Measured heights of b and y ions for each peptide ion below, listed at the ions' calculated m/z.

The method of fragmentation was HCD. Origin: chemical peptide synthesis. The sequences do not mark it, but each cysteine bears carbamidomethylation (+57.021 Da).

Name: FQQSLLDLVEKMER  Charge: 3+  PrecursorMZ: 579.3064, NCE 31
mz:175.119 int:18 = y1
mz:276.134 int:83 = b2
mz:282.152 int:3 = y4++
mz:304.162 int:3 = y2
mz:346.673 int:3 = y5++
mz:396.208 int:12 = y6++
mz:404.193 int:12 = b3
mz:435.202 int:23 = y3
mz:452.750 int:32 = y7++
mz:510.263 int:33 = y8++
mz:563.297 int:33 = y4
mz:566.805 int:58 = y9++
mz:623.347 int:30 = y10++
mz:666.863 int:100 = y11++
mz:692.340 int:78 = y5
mz:730.893 int:95 = y12++
mz:791.408 int:60 = y6
mz:794.922 int:7 = y13++
mz:832.420 int:7 = b7
mz:904.492 int:43 = y7
mz:1019.519 int:65 = y8
mz:1132.603 int:38 = y9
mz:1245.687 int:13 = y10
mz:1332.719 int:5 = y11

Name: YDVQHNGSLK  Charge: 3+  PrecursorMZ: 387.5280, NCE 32
mz:147.113 int:90 = y1
mz:260.197 int:25 = y2
mz:279.098 int:25 = b2
mz:328.180 int:35 = y6++
mz:347.229 int:10 = y3
mz:392.209 int:6 = y7++
mz:404.250 int:39 = y4
mz:441.743 int:12 = y8++
mz:499.257 int:25 = y9++
mz:518.293 int:71 = y5
mz:655.352 int:100 = y6
mz:783.411 int:20 = y7

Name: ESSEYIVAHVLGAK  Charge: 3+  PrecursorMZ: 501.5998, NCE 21
mz:217.082 int:14 = b2
mz:275.171 int:2 = y3
mz:312.695 int:4 = y6++
mz:348.214 int:12 = y7++
mz:388.255 int:1 = y4
mz:397.748 int:64 = y8++
mz:454.290 int:66 = y9++
mz:487.324 int:2 = y5
mz:535.821 int:100 = y10++
mz:600.343 int:17 = y11++
mz:624.383 int:2 = y6
mz:643.859 int:26 = y12++
mz:687.375 int:5 = y13++
mz:695.420 int:4 = y7
mz:794.488 int:4 = y8

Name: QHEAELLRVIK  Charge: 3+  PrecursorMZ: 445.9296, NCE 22
mz:147.113 int:32 = y1
mz:260.197 int:4 = y2
mz:266.125 int:9 = b2
mz:314.729 int:1 = y5++
mz:371.271 int:26 = y6++
mz:395.167 int:1 = b3
mz:435.792 int:5 = y7++
mz:471.311 int:33 = y8++
mz:515.366 int:5 = y4
mz:535.832 int:100 = y9++
mz:538.796 int:11 = b9++
mz:595.247 int:3 = b5
mz:595.338 int:21 = b10++
mz:604.362 int:22 = y10++
mz:628.450 int:7 = y5
mz:741.535 int:1 = y6